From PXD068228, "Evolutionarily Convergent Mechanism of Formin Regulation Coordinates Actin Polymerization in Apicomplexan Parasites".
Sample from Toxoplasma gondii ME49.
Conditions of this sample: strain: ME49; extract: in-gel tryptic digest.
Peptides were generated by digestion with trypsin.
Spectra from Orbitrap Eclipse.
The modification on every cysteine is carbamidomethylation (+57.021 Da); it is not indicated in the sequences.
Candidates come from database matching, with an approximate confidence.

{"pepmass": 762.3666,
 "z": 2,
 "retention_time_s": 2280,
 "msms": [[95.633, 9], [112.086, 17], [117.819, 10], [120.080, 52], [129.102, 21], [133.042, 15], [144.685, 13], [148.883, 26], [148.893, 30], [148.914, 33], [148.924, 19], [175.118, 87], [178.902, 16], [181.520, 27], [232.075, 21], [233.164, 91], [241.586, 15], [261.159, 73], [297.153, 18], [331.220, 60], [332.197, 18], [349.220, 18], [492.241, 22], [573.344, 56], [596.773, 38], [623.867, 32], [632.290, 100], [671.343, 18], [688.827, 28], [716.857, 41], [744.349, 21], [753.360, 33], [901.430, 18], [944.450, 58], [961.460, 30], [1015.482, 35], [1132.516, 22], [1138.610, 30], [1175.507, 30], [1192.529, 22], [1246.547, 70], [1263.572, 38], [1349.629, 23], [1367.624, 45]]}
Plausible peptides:
- FLACAGSEDLERR: 99%
PTMs: only the fixed ones
Chemical formula: C63H102N20O22S
Bond coverage: 7 of 12
Measured neutral mass: 1522.719 Da
Ions assigned:
112.086 → immonium R-NH3
120.080 → immonium F
133.042 → immonium C(cam)
175.118 → y_1
232.075 → int AC
233.164 → a_2
261.159 → b_2
331.220 → y_2
332.197 → b_3
573.344 → y_4
596.773 → y_10²⁺
632.290 → y_11²⁺
671.343 → y_5-NH3
688.827 → y_12²⁺
753.360 → p-H2O²⁺
944.450 → y_8-NH3
961.460 → y_8
1015.482 → y_9-NH3
1175.507 → b_11-H2O
1192.529 → y_10
1246.547 → y_11-NH3
1263.572 → y_11
1349.629 → b_12